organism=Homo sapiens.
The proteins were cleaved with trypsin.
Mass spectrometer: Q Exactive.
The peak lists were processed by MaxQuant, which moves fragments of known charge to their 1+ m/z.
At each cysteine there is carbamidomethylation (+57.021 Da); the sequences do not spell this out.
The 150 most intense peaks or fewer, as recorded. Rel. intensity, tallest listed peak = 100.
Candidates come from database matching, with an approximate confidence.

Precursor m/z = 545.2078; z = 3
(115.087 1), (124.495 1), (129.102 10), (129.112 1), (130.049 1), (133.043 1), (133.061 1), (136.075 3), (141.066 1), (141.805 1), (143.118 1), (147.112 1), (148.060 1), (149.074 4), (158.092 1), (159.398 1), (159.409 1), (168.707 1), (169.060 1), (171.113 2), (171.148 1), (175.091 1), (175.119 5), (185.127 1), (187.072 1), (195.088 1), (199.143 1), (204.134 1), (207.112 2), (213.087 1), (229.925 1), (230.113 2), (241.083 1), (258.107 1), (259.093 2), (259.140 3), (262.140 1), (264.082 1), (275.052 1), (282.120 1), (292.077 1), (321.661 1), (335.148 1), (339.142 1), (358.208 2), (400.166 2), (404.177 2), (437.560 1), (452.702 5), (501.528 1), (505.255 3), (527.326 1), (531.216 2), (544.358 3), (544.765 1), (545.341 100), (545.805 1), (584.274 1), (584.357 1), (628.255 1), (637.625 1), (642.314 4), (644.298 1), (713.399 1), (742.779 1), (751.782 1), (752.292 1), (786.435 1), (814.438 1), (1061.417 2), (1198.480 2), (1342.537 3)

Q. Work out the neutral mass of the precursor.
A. Mass (neutral) 1632.602 Da, computed as (m/z − 1.00728) × 3.

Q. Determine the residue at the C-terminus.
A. R, that is, arginine.

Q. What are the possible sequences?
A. MCSGHGSCDHGICR
Assignment confidence: 0.99

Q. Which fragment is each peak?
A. 175.12 y1, 642.31 y5, 505.26 y4, 1342.54 y12, 1198.48 y10, 531.22 y9²⁺, 1061.42 y9, 321.66 y5²⁺, 751.78 y13²⁺, 292.08 b2, 501.53 y13³⁺, 133.04 Imm-C(cam), 282.12 int SGH, 742.78 y13-H2O²⁺, 129.11 Imm-R, 264.08 a2, 628.26 y11²⁺, 158.09 y1-NH3, 335.15 y2, 339.14 int SGHG